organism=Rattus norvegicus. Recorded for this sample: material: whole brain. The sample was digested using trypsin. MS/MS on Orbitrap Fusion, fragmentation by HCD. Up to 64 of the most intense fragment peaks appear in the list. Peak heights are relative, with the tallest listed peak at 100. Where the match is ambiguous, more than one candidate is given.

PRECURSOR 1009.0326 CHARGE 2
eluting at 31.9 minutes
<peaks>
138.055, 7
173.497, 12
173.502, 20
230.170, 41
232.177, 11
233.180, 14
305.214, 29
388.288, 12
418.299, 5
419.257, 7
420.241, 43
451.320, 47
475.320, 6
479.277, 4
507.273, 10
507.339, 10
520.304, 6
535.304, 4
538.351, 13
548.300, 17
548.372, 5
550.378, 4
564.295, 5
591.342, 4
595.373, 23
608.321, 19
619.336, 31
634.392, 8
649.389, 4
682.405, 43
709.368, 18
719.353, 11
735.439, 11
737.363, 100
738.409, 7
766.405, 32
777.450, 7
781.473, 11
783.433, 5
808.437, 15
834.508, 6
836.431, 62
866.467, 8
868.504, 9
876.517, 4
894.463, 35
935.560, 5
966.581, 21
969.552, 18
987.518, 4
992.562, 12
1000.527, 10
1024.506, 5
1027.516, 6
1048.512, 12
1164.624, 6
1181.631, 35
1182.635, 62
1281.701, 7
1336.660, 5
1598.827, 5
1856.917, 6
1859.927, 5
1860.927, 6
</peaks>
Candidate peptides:
- (tmtpro)-DSTEVPDTSVSGSK(tmtpro) | firm, 99%
Monoisotopic mass: 2016.0508 Da | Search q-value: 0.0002 | Stretches of unproven order: P6-D7
Peak labels: intact tag 305.214; b1 420.241; y1 451.320; a2 479.277; b2 507.273; y2 538.351; y3 595.373; b3 608.321; y4 682.405; a4 709.368; b4-18 719.353; b4 737.363; y5 781.473; a5 808.437; b5 836.431; y6 868.504; y7 969.552; precursor-17^2 1000.527; b7 1048.512; y9 1181.631